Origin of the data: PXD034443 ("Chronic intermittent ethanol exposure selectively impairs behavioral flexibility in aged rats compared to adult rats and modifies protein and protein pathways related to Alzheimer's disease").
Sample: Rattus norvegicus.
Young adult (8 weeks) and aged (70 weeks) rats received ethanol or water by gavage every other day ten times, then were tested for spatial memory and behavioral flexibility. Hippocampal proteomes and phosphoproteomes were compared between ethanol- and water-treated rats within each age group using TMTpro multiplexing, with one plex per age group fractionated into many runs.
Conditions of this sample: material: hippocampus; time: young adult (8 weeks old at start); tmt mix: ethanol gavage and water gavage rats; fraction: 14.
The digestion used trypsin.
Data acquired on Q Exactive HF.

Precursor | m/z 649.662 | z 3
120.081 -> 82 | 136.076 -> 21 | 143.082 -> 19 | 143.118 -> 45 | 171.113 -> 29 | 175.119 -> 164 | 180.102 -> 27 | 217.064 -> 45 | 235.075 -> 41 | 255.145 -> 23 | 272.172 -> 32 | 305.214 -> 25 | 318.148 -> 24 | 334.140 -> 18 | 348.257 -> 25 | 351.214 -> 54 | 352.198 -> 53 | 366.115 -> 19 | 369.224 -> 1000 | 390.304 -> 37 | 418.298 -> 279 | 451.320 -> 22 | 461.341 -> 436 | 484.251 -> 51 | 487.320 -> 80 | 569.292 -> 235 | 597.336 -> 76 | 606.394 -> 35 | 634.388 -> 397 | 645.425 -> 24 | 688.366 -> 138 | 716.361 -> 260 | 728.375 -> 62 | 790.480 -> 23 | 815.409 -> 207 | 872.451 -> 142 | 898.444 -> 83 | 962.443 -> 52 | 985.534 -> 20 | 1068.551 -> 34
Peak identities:
175.12,y1 +R
272.17,y2 +P
369.22,y3 +P
484.25,y4 +D
597.34,y5 +I
728.38,y6 +M
815.41,y7 +S
962.44,y8 +M(ox)
418.30,b1 +(tmtpro)-L
569.29,b2 +C(triox)
716.36,b3 +F
872.45,b5 +VG
985.53,b6 +L
255.15,y2-NH3
351.21,y3-H2O
352.20,y3-NH3
898.44,y8-CH4SO
1068.55,y10-CH4SO
390.30,a1
688.37,a3
143.12,int. GL-CO
171.11,int. GL
217.06,int. M(ox)S-H2O
235.08,int. M(ox)S
318.15,int. GLM(ox)
366.12,int. M(ox)SM
120.08,immonium F
305.21,tag ion
Proposed sequence: (tmtpro)-LC(triox)FVGLM(ox)SMIDPPR
Match probability: 0.90
Alternative assignments: nothing close
Elemental formula: C78[13C]7H140N18[15N]2O25S3 | Matched intensity: 75% | Precursor neutral mass: 1945.964 Da